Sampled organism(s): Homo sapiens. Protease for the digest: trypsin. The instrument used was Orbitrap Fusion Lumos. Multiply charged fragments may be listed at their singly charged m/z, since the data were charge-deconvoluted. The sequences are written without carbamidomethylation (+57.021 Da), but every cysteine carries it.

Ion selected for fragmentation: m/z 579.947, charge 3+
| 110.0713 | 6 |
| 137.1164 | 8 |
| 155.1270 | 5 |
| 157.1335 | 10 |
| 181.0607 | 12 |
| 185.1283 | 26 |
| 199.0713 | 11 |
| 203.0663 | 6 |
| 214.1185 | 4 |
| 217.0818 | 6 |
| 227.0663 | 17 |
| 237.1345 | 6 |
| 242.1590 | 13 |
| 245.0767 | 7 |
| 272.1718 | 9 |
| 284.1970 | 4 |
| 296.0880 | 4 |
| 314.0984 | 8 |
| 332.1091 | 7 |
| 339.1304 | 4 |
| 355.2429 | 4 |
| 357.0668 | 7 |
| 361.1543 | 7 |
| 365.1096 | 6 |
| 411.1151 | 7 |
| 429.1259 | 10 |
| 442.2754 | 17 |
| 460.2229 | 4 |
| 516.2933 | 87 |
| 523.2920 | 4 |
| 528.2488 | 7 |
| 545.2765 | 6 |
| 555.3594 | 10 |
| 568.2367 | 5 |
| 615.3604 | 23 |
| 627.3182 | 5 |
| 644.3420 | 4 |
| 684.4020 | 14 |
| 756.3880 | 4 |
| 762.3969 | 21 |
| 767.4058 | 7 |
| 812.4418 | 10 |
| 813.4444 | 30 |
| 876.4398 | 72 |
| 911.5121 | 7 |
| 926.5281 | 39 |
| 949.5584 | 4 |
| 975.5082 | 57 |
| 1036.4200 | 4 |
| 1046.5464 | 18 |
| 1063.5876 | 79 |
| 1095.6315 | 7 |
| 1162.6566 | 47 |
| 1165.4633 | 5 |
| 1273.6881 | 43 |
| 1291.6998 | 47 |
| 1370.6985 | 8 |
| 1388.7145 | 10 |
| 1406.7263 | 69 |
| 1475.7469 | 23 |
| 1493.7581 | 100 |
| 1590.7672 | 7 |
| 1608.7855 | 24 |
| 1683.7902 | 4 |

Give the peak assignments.
  155.1270 y(1) +K(+8)
  242.1590 y(2) +S
  355.2429 y(3) +L
  442.2754 y(4) +S
  555.3594 y(5) +L
  684.4020 y(6) +E
  813.4444 y(7) +E
  926.5281 y(8) +L
  1063.5876 y(9) +H
  1162.6566 y(10) +V
  1291.6998 y(11) +E
  1406.7263 y(12) +D
  1493.7581 y(13) +S
  1608.7855 y(14) +D
  245.0767 b(2) +ED
  332.1091 b(3) +S
  137.1164 y(1)-H2O
  523.2920 y(9)-H2O++
  1273.6881 y(11)-H2O
  1388.7145 y(12)-H2O
  1475.7469 y(13)-H2O
  1590.7672 y(14)-H2O
  227.0663 b(2)-H2O
  314.0984 b(3)-H2O
  429.1259 b(4)-H2O
  1036.4200 b(9)-H2O
  1165.4633 b(10)-H2O
  217.0818 a(2)
  203.0663 int. DS
  237.1345 int. VH
  110.0713 immonium H

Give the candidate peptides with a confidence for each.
{"EDSDEVHLEELSLSK(+8)": "high"}

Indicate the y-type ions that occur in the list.
y1, y2, y3, y4, y5, y6, y7, y8, y9, y10, y11, y12, y13 and y14.

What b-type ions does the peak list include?
b2 and b3.

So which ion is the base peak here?
Identity of m/z 1493.7581: y(13) - the last 13 residues (SDEVHLEELSLSK), charge 1+.